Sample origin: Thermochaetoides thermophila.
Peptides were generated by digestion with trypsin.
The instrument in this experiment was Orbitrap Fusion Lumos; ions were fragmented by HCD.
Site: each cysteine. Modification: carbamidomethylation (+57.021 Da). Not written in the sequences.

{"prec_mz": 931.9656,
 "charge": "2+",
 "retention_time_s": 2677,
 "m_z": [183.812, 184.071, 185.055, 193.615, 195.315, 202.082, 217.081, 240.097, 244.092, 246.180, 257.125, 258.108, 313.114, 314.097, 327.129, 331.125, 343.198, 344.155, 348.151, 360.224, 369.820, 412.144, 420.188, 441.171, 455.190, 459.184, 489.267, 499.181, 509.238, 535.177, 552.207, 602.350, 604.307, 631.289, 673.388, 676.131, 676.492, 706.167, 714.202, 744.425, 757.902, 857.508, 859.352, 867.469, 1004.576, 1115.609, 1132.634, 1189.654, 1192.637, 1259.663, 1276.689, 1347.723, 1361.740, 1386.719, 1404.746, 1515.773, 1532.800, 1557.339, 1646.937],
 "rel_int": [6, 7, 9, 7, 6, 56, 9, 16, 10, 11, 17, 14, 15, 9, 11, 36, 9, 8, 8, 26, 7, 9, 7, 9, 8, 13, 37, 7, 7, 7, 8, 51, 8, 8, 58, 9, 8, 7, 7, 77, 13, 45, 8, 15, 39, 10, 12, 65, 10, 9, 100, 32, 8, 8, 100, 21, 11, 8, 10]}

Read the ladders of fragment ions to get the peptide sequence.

Since the precursor at m/z 931.9656 has charge 2+, its neutral mass is 1861.917 Da.

We read the y series from the C-terminus, starting from water plus a proton (19.018):
y2 246.180: +227.162 = maybe K + V; order not shown
y3 360.224: +114.044 = N
y4 489.267: +129.043 = E
y5 602.350: +113.083 = L/I
y6 673.388: +71.038 = A
y7 744.425: +71.037 = A
y8 857.508: +113.083 = L/I
y9 1004.576: +147.068 = F
y10 1132.634: +128.058 = Q
y11 1189.654: +57.020 = G
y12 1276.689: +87.035 = S
y13 1347.723: +71.034 = A
y14 1404.746: +57.023 = G
y15 1532.800: +128.054 = Q
Step from the final y ion to the whole peptide (MH+): 330.12 = an open gap

Beginning at a proton (1.007), read the b ions from the N-terminus:
b2 202.082: +201.075 = maybe N + S; order not shown
b3 331.125: +129.043 = E
b4 459.184: +128.059 = Q
b ion 859.352: +400.168 = an open gap

What the steps support is <gap 201.075>EQGASGQFLAALEN<gap 227.162>; they leave the rest open. Any L could be I.

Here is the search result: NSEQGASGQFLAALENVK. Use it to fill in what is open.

Gap 201.075 -> NS (201.075)
Gap 227.162 -> VK (227.163)
Whole peptide: calculated 1861.917 Da, measured 1861.917.

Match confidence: almost certain, 99%
Identified fragments: 184.071 [b2-H2O], 185.055 [b2-NH3], 202.082 [b2], 217.081 [internal-SE], 240.097 [internal-EQ-H2O], 244.092 [internal-EN], 246.180 [y2], 257.125 [internal-QGA], 258.108 [internal-EQ], 313.114 [b3-H2O], 314.097 [b3-NH3], 331.125 [b3], 343.198 [y3-NH3], 344.155 [internal-QGAS], 360.224 [y3], 420.188 [internal-SGQF], 441.171 [b4-H2O], 459.184 [b4], 489.267 [y4], 499.181 [b5-NH3], 602.350 [y5], 673.388 [y6], 744.425 [y7], 757.902 [y15-H2O++], 857.508 [y8], 859.352 [b9], 1004.576 [y9], 1115.609 [y10-NH3], 1132.634 [y10], 1189.654 [y11], 1259.663 [y12-NH3], 1276.689 [y12], 1347.723 [y13], 1404.746 [y14], 1515.773 [y15-NH3], 1532.800 [y15]